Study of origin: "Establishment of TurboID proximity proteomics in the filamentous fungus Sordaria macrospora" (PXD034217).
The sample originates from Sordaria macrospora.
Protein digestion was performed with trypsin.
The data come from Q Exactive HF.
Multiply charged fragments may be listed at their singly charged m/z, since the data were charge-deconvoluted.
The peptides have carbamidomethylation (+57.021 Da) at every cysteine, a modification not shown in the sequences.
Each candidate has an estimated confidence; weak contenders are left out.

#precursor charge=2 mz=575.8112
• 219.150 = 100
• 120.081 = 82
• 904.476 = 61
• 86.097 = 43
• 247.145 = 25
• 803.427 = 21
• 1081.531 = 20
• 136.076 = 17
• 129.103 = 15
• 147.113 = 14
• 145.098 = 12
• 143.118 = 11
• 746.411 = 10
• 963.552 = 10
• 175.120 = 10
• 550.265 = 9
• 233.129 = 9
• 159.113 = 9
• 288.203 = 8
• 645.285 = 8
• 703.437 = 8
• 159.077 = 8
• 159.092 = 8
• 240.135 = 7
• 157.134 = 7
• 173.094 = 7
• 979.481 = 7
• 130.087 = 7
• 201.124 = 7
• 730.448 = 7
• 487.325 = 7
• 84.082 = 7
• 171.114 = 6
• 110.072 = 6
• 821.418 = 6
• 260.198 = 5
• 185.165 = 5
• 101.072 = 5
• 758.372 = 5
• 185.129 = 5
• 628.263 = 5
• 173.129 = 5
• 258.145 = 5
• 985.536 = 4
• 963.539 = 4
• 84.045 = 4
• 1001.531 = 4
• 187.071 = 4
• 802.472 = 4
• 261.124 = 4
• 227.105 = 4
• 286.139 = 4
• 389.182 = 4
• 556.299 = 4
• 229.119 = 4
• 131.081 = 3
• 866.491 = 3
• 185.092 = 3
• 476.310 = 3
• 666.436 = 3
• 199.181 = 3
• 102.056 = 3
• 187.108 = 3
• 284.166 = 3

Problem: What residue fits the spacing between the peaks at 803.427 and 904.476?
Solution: Gap: 101.049 | Match: threonine (T) | Residue mass: 101.048

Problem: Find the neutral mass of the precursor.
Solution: 1149.608 Da, obtained as 2 × (m/z − 1.00728).

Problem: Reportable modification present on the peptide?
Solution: Modifications to report: none.

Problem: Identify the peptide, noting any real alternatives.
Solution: FVTGGSDNLLK (99%)

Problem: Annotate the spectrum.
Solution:
147.11 → y1
260.20 → y2
487.33 → y4
746.41 → y7
803.43 → y8
904.48 → y9
247.15 → b2
129.10 → y1-18
130.09 → y1-17
985.54 → y10-18
219.15 → a2
131.08 → internal TG-28
159.08 → internal TG
173.13 → internal VT-28
201.12 → internal VT
240.14 → internal VTG-18
258.15 → internal VTG
84.08 → imm(K-17)
86.10 → imm(L/I)
120.08 → imm(F)

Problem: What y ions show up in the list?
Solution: y1, y2, y4, y7, y8 and y9.